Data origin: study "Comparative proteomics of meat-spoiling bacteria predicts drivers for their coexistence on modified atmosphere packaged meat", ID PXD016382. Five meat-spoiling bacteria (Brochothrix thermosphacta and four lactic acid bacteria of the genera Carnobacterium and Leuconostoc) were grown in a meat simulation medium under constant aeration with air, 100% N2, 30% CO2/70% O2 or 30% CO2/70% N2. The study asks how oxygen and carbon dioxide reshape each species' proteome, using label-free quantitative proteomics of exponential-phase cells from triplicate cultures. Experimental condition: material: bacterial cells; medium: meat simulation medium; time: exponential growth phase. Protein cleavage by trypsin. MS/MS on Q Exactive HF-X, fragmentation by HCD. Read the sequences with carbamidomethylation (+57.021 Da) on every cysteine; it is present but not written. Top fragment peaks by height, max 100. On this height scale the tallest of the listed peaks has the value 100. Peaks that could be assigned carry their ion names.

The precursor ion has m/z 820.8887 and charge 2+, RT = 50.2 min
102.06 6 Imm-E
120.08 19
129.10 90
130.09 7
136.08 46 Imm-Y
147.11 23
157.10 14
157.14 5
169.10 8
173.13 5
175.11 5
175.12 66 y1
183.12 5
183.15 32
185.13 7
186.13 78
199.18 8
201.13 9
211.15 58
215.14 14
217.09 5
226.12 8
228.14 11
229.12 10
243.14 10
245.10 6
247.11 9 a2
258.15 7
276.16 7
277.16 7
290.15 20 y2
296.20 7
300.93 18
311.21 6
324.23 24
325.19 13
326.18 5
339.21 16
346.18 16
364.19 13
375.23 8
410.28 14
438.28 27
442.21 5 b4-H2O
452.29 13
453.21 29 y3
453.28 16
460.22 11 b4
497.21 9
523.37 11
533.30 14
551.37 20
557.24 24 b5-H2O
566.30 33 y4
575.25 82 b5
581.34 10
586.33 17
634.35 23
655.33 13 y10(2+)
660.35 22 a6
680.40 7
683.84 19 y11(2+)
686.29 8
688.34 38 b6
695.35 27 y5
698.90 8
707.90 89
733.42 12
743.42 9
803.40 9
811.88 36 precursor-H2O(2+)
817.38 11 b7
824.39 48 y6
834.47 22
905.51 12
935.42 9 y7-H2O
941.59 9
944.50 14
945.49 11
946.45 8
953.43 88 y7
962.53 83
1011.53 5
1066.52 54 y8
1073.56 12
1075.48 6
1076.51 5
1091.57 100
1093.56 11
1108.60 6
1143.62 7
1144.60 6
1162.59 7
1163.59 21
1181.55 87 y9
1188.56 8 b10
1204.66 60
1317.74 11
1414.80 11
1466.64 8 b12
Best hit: (pyro)-QYGKDIEEELYDR (near certain)
Chemical formula: C72H105N17O27
Calculated monoisotopic mass: 1639.7366 Da
Precursor mass error: +16.0 ppm
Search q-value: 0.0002
Observed mass: 1639.763 Da
Order not fixed by the main ion series: Q1-Y2
Apparently also in the isolation window: VGAPLIEGATVTGTVEK (2+), giving 147.11 = y1, 157.10 = b2, 228.14 = b3, 276.16 = y2, 325.19 = b4, 375.23 = y3, 438.28 = b5, 533.30 = y5, 551.37 = b6, 634.35 = y6, 733.42 = y7, 834.47 = y8, 962.53 = y10, 1091.57 = y11, 1204.66 = y12, 1317.74 = y13, 1414.80 = y14